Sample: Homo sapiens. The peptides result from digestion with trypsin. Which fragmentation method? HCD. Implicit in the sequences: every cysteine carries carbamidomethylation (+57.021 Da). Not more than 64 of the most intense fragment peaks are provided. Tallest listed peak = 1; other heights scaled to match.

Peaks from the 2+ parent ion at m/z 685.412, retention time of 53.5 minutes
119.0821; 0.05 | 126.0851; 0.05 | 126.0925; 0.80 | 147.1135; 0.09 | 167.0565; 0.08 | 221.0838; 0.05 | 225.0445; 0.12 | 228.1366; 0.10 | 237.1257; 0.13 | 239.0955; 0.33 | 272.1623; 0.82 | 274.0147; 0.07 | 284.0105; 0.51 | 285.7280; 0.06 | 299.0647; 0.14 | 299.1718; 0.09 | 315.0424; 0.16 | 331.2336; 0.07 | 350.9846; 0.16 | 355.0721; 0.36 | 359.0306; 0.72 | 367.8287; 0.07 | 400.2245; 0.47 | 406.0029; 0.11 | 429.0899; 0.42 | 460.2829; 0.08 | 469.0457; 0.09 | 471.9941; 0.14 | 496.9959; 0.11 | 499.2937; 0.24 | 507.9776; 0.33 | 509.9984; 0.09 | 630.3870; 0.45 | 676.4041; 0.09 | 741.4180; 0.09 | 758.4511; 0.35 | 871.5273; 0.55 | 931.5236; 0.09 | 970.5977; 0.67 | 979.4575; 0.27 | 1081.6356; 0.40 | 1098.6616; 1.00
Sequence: (+42.01)-TKQVIQGLEALK (0.85); or TK(+42.01)QVIQGLEALK (0.15)
These differ only in where the modification sits.
Formula: C61H108N16O19; Explained intensity: 50%; Bonds covered: 8 of 11; Protein match: Kinesin light chain 1 (KLC1, Q07866); Location: 28-39; Observed mass: 1368.809 Da
Peak labels (best match): {"147.1135": "y1", "228.1366": "internal-QV", "272.1623": "b2", "299.1718": "internal-IQG", "331.2336": "y3", "400.2245": "b3", "460.2829": "y4", "499.2937": "b4", "630.3870": "y6", "676.4041": "precursor-H2O 2+", "741.4180": "y7-NH3", "758.4511": "y7", "871.5273": "y8", "970.5977": "y9", "1081.6356": "y10-NH3", "1098.6616": "y10"}